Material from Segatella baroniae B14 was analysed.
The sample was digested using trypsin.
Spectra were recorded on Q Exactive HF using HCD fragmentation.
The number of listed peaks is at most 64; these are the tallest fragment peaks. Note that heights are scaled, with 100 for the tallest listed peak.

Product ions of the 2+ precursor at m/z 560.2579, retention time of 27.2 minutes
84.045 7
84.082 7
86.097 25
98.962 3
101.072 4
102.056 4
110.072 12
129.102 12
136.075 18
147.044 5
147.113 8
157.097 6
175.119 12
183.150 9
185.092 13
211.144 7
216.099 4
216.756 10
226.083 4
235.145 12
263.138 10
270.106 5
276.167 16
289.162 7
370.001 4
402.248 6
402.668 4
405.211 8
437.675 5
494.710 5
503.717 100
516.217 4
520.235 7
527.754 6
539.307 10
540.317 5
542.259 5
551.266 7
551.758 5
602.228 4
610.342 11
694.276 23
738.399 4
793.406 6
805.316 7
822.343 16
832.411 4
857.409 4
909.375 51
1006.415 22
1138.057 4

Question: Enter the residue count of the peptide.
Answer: Length: 9 residues.

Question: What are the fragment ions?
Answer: 175.119 is y1, 276.167 is y2, 405.211 is y3, 520.235 is y4, 694.276 is y5, 822.343 is y6, 909.375 is y7, 1006.415 is y8, 503.717 is y8 2+, 211.144 is b2, 805.316 is y6-NH3, 402.668 is y6-H2O 2+, 494.710 is y8-H2O 2+, 183.150 is a2, 157.097 is internal PS-CO, 185.092 is internal PS, 216.099 is internal SQ, 602.228 is internal PSQC(+71.04)D, 84.045 is E-H2O immonium, 86.097 is L/I immonium, 101.072 is Q immonium, 102.056 is E immonium

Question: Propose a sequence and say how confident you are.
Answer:
1) IPSQC(+71.04)DETR | fairly confident

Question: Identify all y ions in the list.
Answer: y1, y2, y3, y4, y5, y6, y7 and y8.

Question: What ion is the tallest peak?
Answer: The ion observed at m/z 503.717 is y8 2+. It represents the last 8 residues (PSQCDETR), charge 2+.

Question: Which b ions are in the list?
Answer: b2.